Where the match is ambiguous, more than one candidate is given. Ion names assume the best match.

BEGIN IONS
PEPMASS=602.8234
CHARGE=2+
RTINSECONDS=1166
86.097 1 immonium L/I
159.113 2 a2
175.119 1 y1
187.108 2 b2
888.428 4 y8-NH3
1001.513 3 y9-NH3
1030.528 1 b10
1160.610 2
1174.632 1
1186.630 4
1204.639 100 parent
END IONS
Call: SVISSRNTGQR
Match confidence: toss-up, 60%
Not ruled out: something else (toss-up, 40%)
Precursor neutral mass: 1203.632 Da

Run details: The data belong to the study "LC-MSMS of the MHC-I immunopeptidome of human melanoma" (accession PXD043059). Material from Homo sapiens was analysed. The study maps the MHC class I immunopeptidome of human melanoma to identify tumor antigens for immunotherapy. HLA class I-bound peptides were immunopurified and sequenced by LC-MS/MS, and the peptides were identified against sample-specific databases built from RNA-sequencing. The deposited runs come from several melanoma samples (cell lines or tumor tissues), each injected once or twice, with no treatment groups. Sample conditions: extract: MHC class I immunoprecipitated peptides. The samples were not digested with a protease. Acquired on orbitrap.